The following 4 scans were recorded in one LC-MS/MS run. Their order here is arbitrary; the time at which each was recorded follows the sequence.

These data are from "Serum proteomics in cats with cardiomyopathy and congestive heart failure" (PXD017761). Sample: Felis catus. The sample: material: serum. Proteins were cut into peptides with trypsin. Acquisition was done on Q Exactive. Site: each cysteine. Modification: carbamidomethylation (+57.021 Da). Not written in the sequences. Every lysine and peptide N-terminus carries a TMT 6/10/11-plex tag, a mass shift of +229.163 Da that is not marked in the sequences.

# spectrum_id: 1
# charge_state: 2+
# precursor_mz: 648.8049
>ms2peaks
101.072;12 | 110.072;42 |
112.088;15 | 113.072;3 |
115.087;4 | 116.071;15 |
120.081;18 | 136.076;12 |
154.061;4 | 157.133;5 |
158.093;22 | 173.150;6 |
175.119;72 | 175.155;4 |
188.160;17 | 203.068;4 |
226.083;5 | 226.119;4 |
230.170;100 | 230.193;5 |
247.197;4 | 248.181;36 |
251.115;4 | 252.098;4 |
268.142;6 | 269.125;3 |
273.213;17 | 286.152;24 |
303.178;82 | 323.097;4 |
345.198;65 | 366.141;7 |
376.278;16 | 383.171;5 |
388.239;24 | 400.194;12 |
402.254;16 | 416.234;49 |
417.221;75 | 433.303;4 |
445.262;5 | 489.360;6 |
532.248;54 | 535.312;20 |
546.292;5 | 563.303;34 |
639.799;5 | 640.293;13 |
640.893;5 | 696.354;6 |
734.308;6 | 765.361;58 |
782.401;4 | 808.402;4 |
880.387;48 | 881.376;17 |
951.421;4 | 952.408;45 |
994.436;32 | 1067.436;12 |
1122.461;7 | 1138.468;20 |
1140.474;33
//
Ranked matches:
- DAFSDN[+0.9840]NQR (0.99)
Identified fragments: 230.170 (whole tag), 303.178 (y(2)), 417.221 (y(3)), 175.119 (y(1)), 345.198 (b(1)), 765.361 (b(5)), 532.248 (y(4)), 416.234 (b(2)), 880.387 (b(6)), 952.408 (y(8)), 563.303 (b(3)), 994.436 (b(7)), 286.152 (y(2)-NH3), 388.239 (a(2)), 158.093 (y(1)-NH3), 535.312 (a(3)), 120.081 (imm. F), 881.376 (y(7)), 112.088 (imm. R-NH3), 640.293 (precursor-NH3++), 101.072 (imm. Q), 400.194 (y(3)-NH3), 734.308 (y(6)), 639.799 (precursor-H2O++), 203.068 (int SD)
RT (min): 53.2

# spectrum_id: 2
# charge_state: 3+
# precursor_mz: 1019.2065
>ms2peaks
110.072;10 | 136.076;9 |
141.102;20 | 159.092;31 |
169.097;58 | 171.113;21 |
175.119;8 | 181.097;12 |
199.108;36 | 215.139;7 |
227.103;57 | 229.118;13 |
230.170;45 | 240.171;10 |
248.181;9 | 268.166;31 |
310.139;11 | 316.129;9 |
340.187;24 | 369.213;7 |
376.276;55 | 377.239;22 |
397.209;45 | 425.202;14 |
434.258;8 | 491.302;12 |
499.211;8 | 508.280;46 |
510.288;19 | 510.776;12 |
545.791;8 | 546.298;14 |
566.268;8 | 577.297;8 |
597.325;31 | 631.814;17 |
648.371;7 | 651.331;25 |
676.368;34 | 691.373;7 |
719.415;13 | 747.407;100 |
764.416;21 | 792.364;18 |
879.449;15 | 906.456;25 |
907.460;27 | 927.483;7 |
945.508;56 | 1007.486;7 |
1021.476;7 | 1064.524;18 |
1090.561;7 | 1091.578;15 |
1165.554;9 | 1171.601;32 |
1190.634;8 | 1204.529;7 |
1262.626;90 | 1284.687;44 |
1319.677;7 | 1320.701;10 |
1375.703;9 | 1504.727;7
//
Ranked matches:
- FMPAAPTPELPAVELPTGQDLCDK (0.99)
Identified fragments: 747.407 (b(5)), 1262.626 (y(9)), 169.097 (int PA), 227.103 (int PE), 945.508 (b(7)), 376.276 (y(1)), 508.280 (b(2)), 230.170 (whole tag), 397.209 (int PAVE), 1284.687 (b(10)), 199.108 (int PT), 676.368 (b(4)), 1171.601 (b(9)), 268.166 (int PAV), 651.331 (y(3)), 340.187 (int PEL), 377.239 (b(1)), 764.416 (y(4)), 171.113 (int AV), 141.102 (int PA-CO), 1064.524 (y(7)), 631.814 (y(9)++), 879.449 (y(5)), 425.202 (int PTPE), 229.118 (int VE), 719.415 (a(5)), 491.302 (y(2)), 181.097 (int PT-H2O), 1375.703 (y(10)), 499.211 (int PTGQD), 369.213 (int LPTG), 648.371 (a(4))
RT (min): 104.0

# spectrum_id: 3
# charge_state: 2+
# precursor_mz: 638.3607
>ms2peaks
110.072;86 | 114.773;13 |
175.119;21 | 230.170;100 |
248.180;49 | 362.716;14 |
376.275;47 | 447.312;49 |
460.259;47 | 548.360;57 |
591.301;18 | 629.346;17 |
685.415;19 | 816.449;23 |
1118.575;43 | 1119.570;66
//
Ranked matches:
- TEMHTAK (0.99)
Identified fragments: 230.170 (whole tag), 110.072 (imm. H), 548.360 (y(3)), 447.312 (y(2)), 460.259 (b(2)), 376.275 (y(1)), 685.415 (y(4)), 591.301 (b(3))
RT (min): 46.2

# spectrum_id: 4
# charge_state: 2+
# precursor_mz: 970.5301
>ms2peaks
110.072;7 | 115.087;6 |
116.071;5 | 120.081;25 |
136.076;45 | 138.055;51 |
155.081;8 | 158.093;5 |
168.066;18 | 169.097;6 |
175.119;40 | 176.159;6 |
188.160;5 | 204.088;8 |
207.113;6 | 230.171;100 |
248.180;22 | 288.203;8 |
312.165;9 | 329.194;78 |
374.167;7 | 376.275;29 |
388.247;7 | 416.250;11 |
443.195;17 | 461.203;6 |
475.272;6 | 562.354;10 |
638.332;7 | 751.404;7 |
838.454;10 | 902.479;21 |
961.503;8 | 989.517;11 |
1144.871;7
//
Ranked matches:
- ASSYLSLSPNEWK (0.99)
Identified fragments: 230.171 (whole tag), 136.076 (imm. Y), 376.275 (y(1)), 902.479 (y(5)), 989.517 (y(6)), 838.454 (b(6)), 562.354 (y(2)), 638.332 (b(4)), 751.404 (b(5)), 388.247 (b(2)), 475.272 (b(3))
RT (min): 89.3